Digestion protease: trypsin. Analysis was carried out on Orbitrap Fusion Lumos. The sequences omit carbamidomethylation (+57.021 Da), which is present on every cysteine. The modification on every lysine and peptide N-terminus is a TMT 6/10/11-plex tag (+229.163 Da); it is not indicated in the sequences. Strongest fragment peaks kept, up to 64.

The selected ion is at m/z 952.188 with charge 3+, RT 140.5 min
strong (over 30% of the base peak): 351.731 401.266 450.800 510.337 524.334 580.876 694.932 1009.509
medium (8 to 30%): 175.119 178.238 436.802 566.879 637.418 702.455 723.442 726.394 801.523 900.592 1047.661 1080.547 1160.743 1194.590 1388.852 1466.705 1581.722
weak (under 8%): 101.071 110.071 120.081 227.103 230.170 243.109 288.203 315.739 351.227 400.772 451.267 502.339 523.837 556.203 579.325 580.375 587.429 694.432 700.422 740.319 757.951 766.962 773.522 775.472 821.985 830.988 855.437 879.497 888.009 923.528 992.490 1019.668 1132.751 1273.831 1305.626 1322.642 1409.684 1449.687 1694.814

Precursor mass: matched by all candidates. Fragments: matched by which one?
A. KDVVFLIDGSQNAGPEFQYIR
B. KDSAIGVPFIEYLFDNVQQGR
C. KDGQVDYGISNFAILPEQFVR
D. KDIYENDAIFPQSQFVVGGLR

Answer: A
The number of matched b and y ions is 34 for A, 4 for B, 4 for C and 5 for D.

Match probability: 99%
Ions assigned:
101.071  imm(Q)
120.081  imm(F)
175.119  y(1)
227.103  PE internal
230.170  intact tag
243.109  QN internal
288.203  y(2)
351.731  b(2)^2+
401.266  b(3)^2+
450.800  b(4)^2+
451.267  y(3)
524.334  b(5)^2+
579.325  y(4)
580.876  b(6)^2+
587.429  b(1)
637.418  b(7)^2+
694.932  b(8)^2+
702.455  b(2)
723.442  b(9)^2+
726.394  y(5)
757.951  b(10)-H2O^2+
766.962  b(10)^2+
773.522  a(3)
801.523  b(3)
821.985  b(11)-H2O^2+
830.988  b(11)^2+
855.437  y(6)
879.497  b(12)-NH3^2+
888.009  b(12)^2+
900.592  b(4)
923.528  b(13)^2+
992.490  y(8)-NH3
1009.509  y(8)
1019.668  a(5)
1047.661  b(5)
1080.547  y(9)
1132.751  a(6)
1160.743  b(6)
1194.590  y(10)
1273.831  b(7)
1305.626  y(11)-NH3
1322.642  y(11)
1388.852  b(8)
1409.684  y(12)
1449.687  y(13)-NH3
1466.705  y(13)
1581.722  y(14)
1694.814  y(15)